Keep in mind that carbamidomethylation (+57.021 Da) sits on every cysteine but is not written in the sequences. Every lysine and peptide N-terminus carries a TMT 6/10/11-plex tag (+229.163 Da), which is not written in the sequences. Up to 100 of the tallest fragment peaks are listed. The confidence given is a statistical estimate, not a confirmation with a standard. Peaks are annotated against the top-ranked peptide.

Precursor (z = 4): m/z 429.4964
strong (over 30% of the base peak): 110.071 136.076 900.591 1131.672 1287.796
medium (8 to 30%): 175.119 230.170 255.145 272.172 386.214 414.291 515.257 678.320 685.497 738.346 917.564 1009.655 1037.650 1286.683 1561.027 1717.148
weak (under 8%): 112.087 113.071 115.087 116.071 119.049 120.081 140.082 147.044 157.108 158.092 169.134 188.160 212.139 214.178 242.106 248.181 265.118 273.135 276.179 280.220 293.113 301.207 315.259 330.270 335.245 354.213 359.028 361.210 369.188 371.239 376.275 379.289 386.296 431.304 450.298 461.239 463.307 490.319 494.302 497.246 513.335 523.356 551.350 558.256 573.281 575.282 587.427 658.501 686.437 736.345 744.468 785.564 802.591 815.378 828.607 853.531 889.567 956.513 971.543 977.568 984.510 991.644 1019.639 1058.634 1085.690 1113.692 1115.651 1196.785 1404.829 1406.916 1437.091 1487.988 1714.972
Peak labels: {"175.119": "y1", "272.172": "y2", "386.214": "y3", "515.257": "y4", "678.320": "y5", "815.378": "y6", "587.427": "b1", "785.564": "b3", "900.591": "b4", "1037.650": "b5", "157.108": "y1-H2O", "158.092": "y1-NH3", "255.145": "y2-NH3", "369.188": "y3-NH3", "497.246": "y4-H2O", "1019.639": "b5-H2O", "658.501": "a2", "1009.655": "a5", "1714.972": "parent", "265.118": "YE-CO internal", "293.113": "YE internal", "110.071": "Imm-H", "112.087": "Imm-R-NH3", "136.076": "Imm-Y", "230.170": "cleaved tag"}
Possible identities:
* KVVDHYENPR 99%
Mass error: -0.2 ppm
Explained intensity: 51%
Bonds covered: 8 of 9
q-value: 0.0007
Protein's organism: Homo sapiens
Observed mass: 1713.956 Da
Stretches of unproven order: none

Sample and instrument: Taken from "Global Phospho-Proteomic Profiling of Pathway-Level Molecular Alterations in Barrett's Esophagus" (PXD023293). The sample derives from Homo sapiens. Sample conditions: material: esophageal biopsy; multiplexed: Barrett's esophagus, paired adjacent normal and non-Barrett's control biopsies. Proteolysis was carried out with trypsin. The mass spectrometer was Q Exactive HF-X. Processing: isotope clusters collapsed and converted to charge 1; other peaks left as measured.